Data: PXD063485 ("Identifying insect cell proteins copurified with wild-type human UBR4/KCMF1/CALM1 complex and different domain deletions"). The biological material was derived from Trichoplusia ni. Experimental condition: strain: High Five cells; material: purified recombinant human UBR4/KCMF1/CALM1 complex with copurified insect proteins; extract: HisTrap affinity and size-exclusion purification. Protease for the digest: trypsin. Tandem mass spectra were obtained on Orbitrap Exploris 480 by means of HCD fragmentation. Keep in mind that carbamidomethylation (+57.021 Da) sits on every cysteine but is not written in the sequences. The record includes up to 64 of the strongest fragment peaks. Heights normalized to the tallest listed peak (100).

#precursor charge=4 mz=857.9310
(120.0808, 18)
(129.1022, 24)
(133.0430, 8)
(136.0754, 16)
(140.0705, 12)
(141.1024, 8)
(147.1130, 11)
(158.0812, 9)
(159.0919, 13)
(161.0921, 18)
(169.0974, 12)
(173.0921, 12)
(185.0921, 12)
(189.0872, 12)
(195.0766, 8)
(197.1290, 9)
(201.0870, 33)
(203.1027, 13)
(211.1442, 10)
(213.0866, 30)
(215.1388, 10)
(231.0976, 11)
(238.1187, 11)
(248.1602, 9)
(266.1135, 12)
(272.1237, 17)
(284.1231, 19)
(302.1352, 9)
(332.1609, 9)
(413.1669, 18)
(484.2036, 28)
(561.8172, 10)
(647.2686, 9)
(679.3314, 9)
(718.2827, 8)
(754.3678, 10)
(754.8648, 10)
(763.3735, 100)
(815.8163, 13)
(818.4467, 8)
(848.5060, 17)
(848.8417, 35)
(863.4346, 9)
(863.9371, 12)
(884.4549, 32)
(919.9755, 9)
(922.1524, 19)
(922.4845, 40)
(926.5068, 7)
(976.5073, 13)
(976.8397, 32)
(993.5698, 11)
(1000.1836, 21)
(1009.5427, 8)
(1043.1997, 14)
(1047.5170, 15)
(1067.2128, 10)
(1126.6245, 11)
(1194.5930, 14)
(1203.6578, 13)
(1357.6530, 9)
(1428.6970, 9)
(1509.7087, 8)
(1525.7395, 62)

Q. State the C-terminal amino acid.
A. Lysine (K).

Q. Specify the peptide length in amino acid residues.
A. It contains 31 residues.

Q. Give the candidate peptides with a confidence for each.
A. ETAEAYLGNSIRDAVITVPAYFNDSQRQATK
Probability: 99%

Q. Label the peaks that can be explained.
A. 120.0808 = imm F, 129.1022 = y1-H2O, 136.0754 = imm Y, 141.1024 = int(PA-CO), 147.1130 = y1, 169.0974 = int(PA), 173.0921 = int(TA), 197.1290 = int(VP), 201.0870 = int(AE), 203.1027 = a2, 213.0866 = b2-H2O, 215.1388 = int(IT), 231.0976 = b2, 248.1602 = y2, 272.1237 = int(AEA), 284.1231 = b3-H2O, 302.1352 = b3, 332.1609 = int(PAY), 413.1669 = b4-H2O, 484.2036 = b5-H2O, 647.2686 = b6-H2O, 679.3314 = y11++, 754.3678 = y13-H2O++, 754.8648 = y13-NH3++, 763.3735 = y13++, 818.4467 = y7, 863.4346 = y15++, 863.9371 = y15++ 13C, 884.4549 = y24+++, 919.9755 = y16++, 922.1524 = y25+++, 922.4845 = y25+++ 13C, 976.5073 = y26+++, 976.8397 = y26+++ 13C, 1000.1836 = y27+++, 1043.1997 = y28+++, 1047.5170 = y9, 1194.5930 = y10, 1357.6530 = y11, 1428.6970 = y12, 1525.7395 = y13

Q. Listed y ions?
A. y1, y2, y7, y9, y10, y11, y12, y13, y15, y16, y24, y25, y26, y27 and y28.